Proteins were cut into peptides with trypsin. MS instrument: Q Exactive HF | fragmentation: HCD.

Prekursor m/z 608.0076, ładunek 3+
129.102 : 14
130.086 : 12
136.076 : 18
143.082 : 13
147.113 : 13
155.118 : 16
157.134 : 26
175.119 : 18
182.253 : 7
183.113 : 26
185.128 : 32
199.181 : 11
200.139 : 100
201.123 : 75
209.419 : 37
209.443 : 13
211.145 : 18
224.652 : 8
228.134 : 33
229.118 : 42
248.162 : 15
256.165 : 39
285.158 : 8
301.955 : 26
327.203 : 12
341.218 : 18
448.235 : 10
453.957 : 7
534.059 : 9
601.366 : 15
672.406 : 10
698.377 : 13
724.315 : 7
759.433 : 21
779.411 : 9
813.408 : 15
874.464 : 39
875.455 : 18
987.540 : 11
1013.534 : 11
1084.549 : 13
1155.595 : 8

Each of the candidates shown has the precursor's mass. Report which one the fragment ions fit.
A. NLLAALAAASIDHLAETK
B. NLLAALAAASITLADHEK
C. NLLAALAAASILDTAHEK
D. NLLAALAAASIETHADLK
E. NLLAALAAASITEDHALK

Choose A, NLLAALAAASIDHLAETK. Matches (b and y ions) = 10 for A, 7 for B, 7 for C, 7 for D and 7 for E.

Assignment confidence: 99%
Marked peaks: {"y1-H2O": 129.102, "y1-NH3": 130.086, "y1": 147.113, "a2": 200.139, "b2": 228.134, "y2": 248.162, "int LAA": 256.165, "int AALA": 327.203, "b3": 341.218, "y4": 448.235, "y6": 698.377, "b16-NH3²⁺": 779.411, "y7": 813.408, "y9": 1013.534, "y10": 1084.549, "y11": 1155.595}